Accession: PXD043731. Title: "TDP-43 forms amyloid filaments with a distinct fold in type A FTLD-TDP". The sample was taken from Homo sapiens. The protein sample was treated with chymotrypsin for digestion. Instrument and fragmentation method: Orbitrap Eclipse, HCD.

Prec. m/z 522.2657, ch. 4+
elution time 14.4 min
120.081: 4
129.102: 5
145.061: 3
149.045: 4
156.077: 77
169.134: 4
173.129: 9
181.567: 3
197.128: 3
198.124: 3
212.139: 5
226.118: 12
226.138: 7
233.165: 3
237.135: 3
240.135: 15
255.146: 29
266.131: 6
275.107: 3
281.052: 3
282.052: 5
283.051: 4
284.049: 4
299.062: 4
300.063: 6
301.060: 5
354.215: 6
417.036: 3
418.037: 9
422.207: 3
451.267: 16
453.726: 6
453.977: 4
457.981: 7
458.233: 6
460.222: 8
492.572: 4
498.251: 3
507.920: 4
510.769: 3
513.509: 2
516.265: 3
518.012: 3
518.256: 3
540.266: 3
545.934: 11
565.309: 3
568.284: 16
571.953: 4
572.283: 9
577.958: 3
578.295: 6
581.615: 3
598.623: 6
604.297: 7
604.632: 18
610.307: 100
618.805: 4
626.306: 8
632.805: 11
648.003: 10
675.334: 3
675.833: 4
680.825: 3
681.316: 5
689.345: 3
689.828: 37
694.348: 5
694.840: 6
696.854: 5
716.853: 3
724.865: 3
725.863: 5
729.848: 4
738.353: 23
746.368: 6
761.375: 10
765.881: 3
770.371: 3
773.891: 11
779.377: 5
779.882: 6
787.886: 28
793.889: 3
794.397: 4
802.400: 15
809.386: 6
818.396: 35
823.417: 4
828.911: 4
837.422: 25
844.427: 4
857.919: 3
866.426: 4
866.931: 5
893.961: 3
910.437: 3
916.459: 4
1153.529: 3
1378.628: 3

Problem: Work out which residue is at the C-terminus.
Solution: Histidine [H].

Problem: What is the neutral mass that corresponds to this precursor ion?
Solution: Multiplying (m/z − 1.00728) by 4 gives a neutral mass of 2085.034 Da.

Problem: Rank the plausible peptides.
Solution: GSLPQKSHGRTQDENPVVH (confidence 99%)

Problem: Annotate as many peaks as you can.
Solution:
145.061,b2
156.077,y1
169.134,internal PV-CO
197.128,internal PV
198.124,internal PQ-CO
226.118,internal PQ
226.138,y4^2
237.135,y2-H2O
240.135,b3-H2O
255.146,y2
354.215,y3
451.267,y4
457.981,y16^4
458.233,y16^4+i
460.222,y8-H2O^2
492.572,y13^3
507.920,b14^3
518.012,parent-NH3^4
545.934,b15^3
565.309,y5
577.958,y15^3
610.307,y16^3
626.306,y11^2
648.003,y17^3
694.348,y6
694.840,y12^2
696.854,b13^2
729.848,y13-NH3^2
738.353,y13^2
761.375,b14^2
793.889,y14-NH3^2
794.397,y14-NH3^2+i
802.400,y14^2
809.386,y7
818.396,b15^2
857.919,b16-H2O^2
866.426,y15^2
866.931,b16^2
916.459,b17^2